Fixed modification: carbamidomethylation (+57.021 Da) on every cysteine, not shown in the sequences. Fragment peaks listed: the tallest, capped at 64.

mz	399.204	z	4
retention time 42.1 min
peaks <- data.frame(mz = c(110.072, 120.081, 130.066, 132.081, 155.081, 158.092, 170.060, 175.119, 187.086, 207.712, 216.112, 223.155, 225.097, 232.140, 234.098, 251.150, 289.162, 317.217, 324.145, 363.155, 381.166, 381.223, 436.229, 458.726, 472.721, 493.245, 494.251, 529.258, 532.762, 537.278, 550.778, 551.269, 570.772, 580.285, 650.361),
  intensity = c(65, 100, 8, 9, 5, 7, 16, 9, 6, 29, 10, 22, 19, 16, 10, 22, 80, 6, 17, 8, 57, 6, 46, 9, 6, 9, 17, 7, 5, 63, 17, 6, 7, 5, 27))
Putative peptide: GWHLPESHLTFGGR (firm)
Mods: none
Formula: C73H104N22O19
Share of listed intensity explained: 83%
Source protein: Malate synthase (RAM_09695, A0A9R0NTN0)
Protein's organism: Amycolatopsis mediterranei
Order not shown by the fragments: G1-H3, P5-H8
Fragment ions: [(120.081, "imm F"), (289.162, "y(3)"), (110.072, "imm H"), (537.278, "y(5)"), (381.166, "b(3)"), (436.229, "y(4)"), (650.361, "y(6)"), (251.150, "int. HL"), (223.155, "int. HL-CO"), (225.097, "int. SH"), (324.145, "int. WH"), (494.251, "b(4)"), (550.778, "y(10)++"), (232.140, "y(2)"), (216.112, "a(2)"), (493.245, "y(9)-H2O++"), (175.119, "y(1)"), (363.155, "b(3)-H2O"), (529.258, "b(9)++"), (158.092, "y(1)-NH3"), (472.721, "b(8)++")]

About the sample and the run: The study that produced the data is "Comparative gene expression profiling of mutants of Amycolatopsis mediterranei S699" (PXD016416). The biological material was derived from Amycolatopsis mediterranei S699. Sample details: material: cells. For digestion, trypsin was used. Instrument for these spectra: Q Exactive.